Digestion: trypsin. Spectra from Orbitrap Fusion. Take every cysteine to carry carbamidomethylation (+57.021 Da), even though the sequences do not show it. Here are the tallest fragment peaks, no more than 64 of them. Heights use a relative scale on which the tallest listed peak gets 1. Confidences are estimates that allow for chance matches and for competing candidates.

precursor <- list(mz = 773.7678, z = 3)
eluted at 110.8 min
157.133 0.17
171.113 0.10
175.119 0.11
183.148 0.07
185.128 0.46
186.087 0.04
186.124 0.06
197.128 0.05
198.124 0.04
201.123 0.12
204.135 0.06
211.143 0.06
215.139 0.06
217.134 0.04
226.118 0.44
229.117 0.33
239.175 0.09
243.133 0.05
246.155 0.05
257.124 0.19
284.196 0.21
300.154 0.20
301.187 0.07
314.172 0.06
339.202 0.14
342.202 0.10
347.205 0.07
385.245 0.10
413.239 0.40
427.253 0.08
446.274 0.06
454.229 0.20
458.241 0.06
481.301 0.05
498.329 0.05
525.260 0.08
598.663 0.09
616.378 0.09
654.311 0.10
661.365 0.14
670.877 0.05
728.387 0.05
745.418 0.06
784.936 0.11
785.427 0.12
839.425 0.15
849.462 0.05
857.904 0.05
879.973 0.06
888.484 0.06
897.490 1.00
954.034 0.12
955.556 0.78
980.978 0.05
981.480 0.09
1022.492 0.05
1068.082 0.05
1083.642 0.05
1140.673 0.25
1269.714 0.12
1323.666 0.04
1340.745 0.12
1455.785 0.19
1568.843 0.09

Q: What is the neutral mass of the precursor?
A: First m/z − 1.00728, then × 3: 2318.282 Da.

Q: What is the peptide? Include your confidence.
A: LAVEIPQIDAEGKPLEAVVTAR
Match confidence: firm

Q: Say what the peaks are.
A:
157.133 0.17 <a2>
171.113 0.10 <internal AV>
175.119 0.11 <y1>
183.148 0.07 <internal IP-CO>
185.128 0.46 <b2>
186.087 0.04 <unknown>
186.124 0.06 <internal GK>
197.128 0.05 <unknown>
198.124 0.04 <internal PQ-CO>
201.123 0.12 <internal VT>
204.135 0.06 <unknown>
211.143 0.06 <internal IP>
215.139 0.06 <internal EI-CO>
217.134 0.04 <unknown>
226.118 0.44 <internal PQ>
229.117 0.33 <internal VE>
239.175 0.09 <unknown>
243.133 0.05 <internal EI>
246.155 0.05 <y2>
257.124 0.19 <unknown>
284.196 0.21 <b3>
300.154 0.20 <internal AVE>
301.187 0.07 <unknown>
314.172 0.06 <internal LEA>
339.202 0.14 <internal IPQ>
342.202 0.10 <internal VEI>
347.205 0.07 <y3>
385.245 0.10 <a4>
413.239 0.40 <b4>
427.253 0.08 <unknown>
446.274 0.06 <y4>
454.229 0.20 <internal PQID>
458.241 0.06 <unknown>
481.301 0.05 <unknown>
498.329 0.05 <unknown>
525.260 0.08 <unknown>
598.663 0.09 <unknown>
616.378 0.09 <y6>
654.311 0.10 <internal PQIDAE>
661.365 0.14 <unknown>
670.877 0.05 <y13²⁺>
728.387 0.05 <y14²⁺>
745.418 0.06 <y7>
784.936 0.11 <y15²⁺>
785.427 0.12 <unknown>
839.425 0.15 <unknown>
849.462 0.05 <unknown>
857.904 0.05 <unknown>
879.973 0.06 <unknown>
888.484 0.06 <y17-H2O²⁺>
897.490 1.00 <y17²⁺>
954.034 0.12 <y18²⁺>
955.556 0.78 <y9>
980.978 0.05 <unknown>
981.480 0.09 <unknown>
1022.492 0.05 <unknown>
1068.082 0.05 <y20²⁺>
1083.642 0.05 <y10>
1140.673 0.25 <y11>
1269.714 0.12 <y12>
1323.666 0.04 <unknown>
1340.745 0.12 <y13>
1455.785 0.19 <y14>
1568.843 0.09 <y15>

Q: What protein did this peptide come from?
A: PAN domain protein (SPO0133, Q5LWT4, Ruegeria pomeroyi), residues 782 to 803.